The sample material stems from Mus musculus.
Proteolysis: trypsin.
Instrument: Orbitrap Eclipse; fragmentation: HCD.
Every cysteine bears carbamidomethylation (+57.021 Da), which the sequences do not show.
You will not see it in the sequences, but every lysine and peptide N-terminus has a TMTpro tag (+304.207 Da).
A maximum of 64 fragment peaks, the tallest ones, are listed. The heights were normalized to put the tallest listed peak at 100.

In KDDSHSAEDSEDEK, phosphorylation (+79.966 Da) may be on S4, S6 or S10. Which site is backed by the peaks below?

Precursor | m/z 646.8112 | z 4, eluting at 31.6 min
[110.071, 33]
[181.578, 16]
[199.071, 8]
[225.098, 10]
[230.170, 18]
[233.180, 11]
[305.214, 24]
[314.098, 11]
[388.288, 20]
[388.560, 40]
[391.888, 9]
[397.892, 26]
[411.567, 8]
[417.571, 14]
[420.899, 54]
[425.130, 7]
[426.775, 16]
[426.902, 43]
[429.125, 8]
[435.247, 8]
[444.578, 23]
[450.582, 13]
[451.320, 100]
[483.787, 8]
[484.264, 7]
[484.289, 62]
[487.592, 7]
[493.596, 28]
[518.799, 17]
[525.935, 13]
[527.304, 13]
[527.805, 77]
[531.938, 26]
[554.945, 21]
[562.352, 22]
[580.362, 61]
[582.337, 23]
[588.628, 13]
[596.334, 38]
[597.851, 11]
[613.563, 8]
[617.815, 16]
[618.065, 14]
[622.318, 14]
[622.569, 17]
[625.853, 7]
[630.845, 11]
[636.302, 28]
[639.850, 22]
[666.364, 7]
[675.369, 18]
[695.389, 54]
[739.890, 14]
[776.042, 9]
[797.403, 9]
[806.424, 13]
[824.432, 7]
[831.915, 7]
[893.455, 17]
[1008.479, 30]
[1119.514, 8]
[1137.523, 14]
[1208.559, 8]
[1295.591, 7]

b6^3+ at 426.902, b8^3+ at 493.596 and b9^3+ at 531.938 can be explained by S10 but not by S6. Modification at S10 explains b6^3+ at 426.902, b4^2+ at 527.805 and b5^2+ at 596.334; modification at S4 does not. The modified residue is S10: KDDSHSAEDS[Phospho]EDEK.

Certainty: confident
What each peak is: 451.320: y1, 527.805: b4^2+, 484.289: b3^2+, 580.362: y2, 695.389: y3, 426.902: b6^3+, 596.334: b5^2+, 110.071: immonium H, 1008.479: y6-98, 493.596: b8^3+, 397.892: b5^3+, 531.938: b9^3+, 305.214: intact tag, 639.850: b6^2+, 562.352: y2-18, 675.369: b7^2+, 893.455: y5-98, 518.799: b4-18^2+, 622.569: parent-98^4+ isotope, 426.775: b2^2+, 1137.523: y7-98, 622.318: parent-98^4+, 739.890: b8^2+, 450.582: b7^3+, 806.424: y4-18, 630.845: b6-18^2+, 225.098: int SH, 797.403: b9^2+, 1208.559: y8-98, 824.432: y4, 666.364: b7-18^2+, 1295.591: y9-98, 831.915: b10-98^2+